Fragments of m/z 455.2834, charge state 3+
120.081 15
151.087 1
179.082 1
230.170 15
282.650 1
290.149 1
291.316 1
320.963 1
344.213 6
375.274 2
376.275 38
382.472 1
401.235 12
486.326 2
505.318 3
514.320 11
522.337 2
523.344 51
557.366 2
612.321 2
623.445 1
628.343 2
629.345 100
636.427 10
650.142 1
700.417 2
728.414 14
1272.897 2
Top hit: [+229.1629]-NGLDVLFK[+229.1629], 99%
Modifications: a TMT 6/10/11-plex tag on the N-terminus and a TMT 6/10/11-plex tag on K8
Chemical formula: C58[13C]8H108N12[15N]2O16
Bonds covered: 7 of 7
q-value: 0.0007
Taxon: Homo sapiens
Measured neutral mass: 1362.828 Da
Stretches of unproven order: none
Peak labels:
- 376.275: y1+ +K[+229.1629]
- 523.344: y2+ +F
- 636.427: y3+ +L
- 344.213: b1+ +[+229.1629]-N
- 401.235: b2+ +G
- 514.320: b3+ +L
- 629.345: b4+ +D
- 728.414: b5+ +V
- 612.321: b4-NH3+
- 486.326: a3+
- 700.417: a5+
- 120.081: F immonium
- 230.170: intact tag

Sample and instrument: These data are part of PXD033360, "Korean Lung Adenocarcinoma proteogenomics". The sample material stems from Homo sapiens. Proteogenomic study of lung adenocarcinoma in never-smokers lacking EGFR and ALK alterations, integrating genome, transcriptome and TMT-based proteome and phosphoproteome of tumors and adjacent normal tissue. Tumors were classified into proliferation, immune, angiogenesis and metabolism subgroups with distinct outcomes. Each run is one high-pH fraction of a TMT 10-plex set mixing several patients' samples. Experimental condition: material: lung tissue; clinical group: never-smoker lung adenocarcinoma without EGFR or ALK alteration; extract: tryptic peptides, high-pH reversed-phase fraction, global proteome; fraction: 12. Protease for the digest: trypsin. Fragmentation by HCD; spectra measured on Q Exactive.